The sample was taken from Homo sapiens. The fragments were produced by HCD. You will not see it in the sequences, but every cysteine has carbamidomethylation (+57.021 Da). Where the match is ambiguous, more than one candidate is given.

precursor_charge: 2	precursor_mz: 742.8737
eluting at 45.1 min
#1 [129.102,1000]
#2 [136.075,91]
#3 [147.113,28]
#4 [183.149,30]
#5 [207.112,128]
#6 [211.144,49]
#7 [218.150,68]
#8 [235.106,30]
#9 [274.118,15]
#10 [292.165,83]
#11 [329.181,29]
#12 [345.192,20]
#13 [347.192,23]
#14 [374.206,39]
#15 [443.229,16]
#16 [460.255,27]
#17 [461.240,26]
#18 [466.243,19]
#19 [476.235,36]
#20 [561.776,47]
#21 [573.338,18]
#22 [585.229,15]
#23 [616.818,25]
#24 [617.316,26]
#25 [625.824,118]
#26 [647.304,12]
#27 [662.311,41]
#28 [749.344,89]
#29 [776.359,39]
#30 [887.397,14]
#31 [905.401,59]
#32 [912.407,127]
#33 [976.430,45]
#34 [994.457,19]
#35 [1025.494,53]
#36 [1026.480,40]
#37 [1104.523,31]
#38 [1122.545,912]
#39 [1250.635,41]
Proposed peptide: AYKPLYSWEEAK (firm)
Modified residues: none | Calculated monoisotopic mass: 1483.7347 Da | Precursor error: -1.3 ppm | Intensity explained: 93% | Bonds covered: 10 of 11 | Order not shown by the fragments: A1-Y2
Fragment matches:
129.102 y1-H2O
136.075 immonium Y
147.113 y1
183.149 internal PL-CO
207.112 a2
211.144 internal PL
218.150 y2
235.106 b2
274.118 internal SW
292.165 internal YK
329.181 y3-H2O
345.192 b3-H2O
347.192 y3
374.206 internal PLY
443.229 b4-NH3
460.255 b4
461.240 internal PLYS
476.235 y4
561.776 y9²⁺
573.338 b5
616.818 y10-H2O²⁺
617.316 y10-NH3²⁺
625.824 y10²⁺
662.311 y5
749.344 y6
776.359 internal PLYSWE
912.407 y7
1025.494 y8
1122.545 y9
1250.635 y10